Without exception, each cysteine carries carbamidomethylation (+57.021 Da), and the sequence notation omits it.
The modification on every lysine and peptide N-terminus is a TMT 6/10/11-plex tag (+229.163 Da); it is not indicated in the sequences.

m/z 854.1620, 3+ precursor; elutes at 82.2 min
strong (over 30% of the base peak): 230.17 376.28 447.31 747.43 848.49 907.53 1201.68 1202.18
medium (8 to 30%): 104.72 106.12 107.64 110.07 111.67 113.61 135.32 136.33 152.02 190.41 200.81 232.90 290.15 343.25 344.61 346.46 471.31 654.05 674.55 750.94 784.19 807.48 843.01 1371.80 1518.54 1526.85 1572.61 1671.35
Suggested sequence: LQALKESGGASLAEYHAK
Estimated confidence: 0.90
Molecular formula: C106[13C]12H193N26[15N]3O33 | Theoretical neutral mass: 2559.4629 Da | Intensity explained: 44% | Cleavages seen: 8 of 17 | Taxon: Felis catus | Measured neutral mass: 2559.464 Da | Order taken from the database: A3-S11, Y15-H16
Peak assignments:
immonium H	110.07
cleaved tag	230.17
b1+	343.25
y1+	376.28
y2+	447.31
b2+	471.31
y4+	747.43
b11++	750.94
b12++	807.48
b13++	843.01
parent-NH3+++	848.49
b14++	907.53

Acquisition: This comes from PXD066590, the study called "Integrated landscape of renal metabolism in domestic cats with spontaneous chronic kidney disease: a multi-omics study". Source organism: Felis catus. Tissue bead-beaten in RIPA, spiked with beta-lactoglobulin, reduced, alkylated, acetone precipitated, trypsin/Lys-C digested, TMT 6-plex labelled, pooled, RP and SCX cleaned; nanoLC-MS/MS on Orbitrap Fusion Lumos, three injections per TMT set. The sample: material: kidney medulla. The proteins underwent trypsin digestion. Acquisition was done on Orbitrap Fusion Lumos.